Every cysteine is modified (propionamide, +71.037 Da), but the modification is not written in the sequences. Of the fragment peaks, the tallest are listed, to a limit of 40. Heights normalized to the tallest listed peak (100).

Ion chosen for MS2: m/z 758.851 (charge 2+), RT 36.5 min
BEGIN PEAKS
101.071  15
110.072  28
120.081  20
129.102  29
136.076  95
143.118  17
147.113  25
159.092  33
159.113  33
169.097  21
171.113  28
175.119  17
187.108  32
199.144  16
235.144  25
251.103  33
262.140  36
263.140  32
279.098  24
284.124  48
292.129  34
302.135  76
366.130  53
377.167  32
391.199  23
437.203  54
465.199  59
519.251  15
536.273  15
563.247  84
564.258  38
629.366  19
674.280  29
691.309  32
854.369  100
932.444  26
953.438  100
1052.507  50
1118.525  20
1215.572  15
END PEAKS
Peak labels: {"y1 +K": 147.113, "y2 +D": 262.140, "y3 +D": 377.167, "y4 +W": 563.247, "y5 +Q": 691.309, "y6 +Y": 854.369, "y7 +V": 953.438, "y8 +V": 1052.507, "y9 +Y": 1215.572, "b2 +VS": 187.108, "b3 +D": 302.135, "b4 +Y": 465.199, "y1-H2O": 129.102, "y5-NH3": 674.280, "b2-H2O": 169.097, "b3-H2O": 284.124, "a2": 159.113, "a4": 437.203, "internal VV": 199.144, "internal YV-CO": 235.144, "internal DY-CO": 251.103, "internal YV": 263.140, "internal DY": 279.098, "internal YQ": 292.129, "internal SDY": 366.130, "internal VYQ": 391.199, "immonium Q": 101.071, "immonium Y": 136.076, "immonium W": 159.092}
Sequences that fit: {"VSDYVVYQWDDK": 0.99}
Mods: none; Molecular formula: C70H97N15O23; Monoisotopic mass: 1515.6882 Da; Share of listed intensity explained: 84%; Bond coverage: 10 of 11; Observed mass: 1515.687 Da

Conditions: Protein cleavage by trypsin. The instrument in this experiment was Q Exactive.